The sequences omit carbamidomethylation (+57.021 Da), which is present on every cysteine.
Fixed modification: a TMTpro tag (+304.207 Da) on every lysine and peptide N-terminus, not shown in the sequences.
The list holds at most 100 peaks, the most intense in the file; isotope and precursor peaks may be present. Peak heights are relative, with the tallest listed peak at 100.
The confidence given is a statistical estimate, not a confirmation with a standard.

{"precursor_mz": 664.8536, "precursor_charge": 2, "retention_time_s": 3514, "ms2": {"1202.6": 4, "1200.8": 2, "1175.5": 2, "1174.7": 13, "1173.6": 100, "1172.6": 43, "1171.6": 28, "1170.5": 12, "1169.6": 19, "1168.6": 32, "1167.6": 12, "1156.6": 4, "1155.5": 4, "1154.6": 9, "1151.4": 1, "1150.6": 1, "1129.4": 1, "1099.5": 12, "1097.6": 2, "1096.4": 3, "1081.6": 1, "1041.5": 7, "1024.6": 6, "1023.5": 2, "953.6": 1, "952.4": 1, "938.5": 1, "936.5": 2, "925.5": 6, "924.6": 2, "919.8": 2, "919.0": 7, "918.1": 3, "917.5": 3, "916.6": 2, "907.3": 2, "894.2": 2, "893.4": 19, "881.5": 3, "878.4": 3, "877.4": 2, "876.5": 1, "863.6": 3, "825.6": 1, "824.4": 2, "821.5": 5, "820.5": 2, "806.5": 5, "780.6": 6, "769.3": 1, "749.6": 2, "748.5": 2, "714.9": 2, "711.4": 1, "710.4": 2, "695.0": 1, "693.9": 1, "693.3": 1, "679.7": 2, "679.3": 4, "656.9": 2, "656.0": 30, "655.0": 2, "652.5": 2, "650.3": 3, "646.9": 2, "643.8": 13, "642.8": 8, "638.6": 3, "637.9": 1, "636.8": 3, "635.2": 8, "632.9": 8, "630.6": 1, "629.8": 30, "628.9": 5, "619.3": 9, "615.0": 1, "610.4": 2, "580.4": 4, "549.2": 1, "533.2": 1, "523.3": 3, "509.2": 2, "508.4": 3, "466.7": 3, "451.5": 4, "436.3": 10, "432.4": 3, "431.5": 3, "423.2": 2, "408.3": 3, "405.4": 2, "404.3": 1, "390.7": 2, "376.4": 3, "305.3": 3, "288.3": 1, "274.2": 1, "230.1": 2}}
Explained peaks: y_5 (650.3) | y_7 +GV (806.5) | y_8 +S (893.4) | b_1 +M (436.3) | b_2 +S (523.3) | b_3 +G (580.4) | b_4 +V (679.3) | b_6 +TT (881.5) | b_7 +C (1041.5) | b_8 +L (1154.6) | b_7-H2O (1023.5) | a_1 (408.3) | precursor-H2O^2 (656.0) | b_8 13C (1155.5)
Top hit: MSGVTTCLR
Estimated probability: 99%
Competing matches: none close
Molecular formula: C48[13C]7H98N14[15N]2O17S2 | Monoisotopic mass: 1327.6913 Da | Intensity explained: 17% | Bonds covered: 7 of 8 | Termini: one end was not made by the enzyme | Order not fixed by the main ion series: none

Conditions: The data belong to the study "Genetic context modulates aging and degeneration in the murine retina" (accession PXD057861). The sample is from Mus musculus. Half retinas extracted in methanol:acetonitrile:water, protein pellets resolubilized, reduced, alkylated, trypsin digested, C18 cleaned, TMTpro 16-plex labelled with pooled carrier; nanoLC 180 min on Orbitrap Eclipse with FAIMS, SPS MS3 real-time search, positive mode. Sample conditions: material: retina; mixed conditions: nine mouse strains at 4, 12 and 18 months, both sexes, plus pooled carrier channel. Digestion of the proteins employed trypsin. Tandem mass spectra were obtained on Orbitrap Eclipse by means of CID fragmentation. Low-resolution MS/MS; allow 0.5 m/z on fragment masses.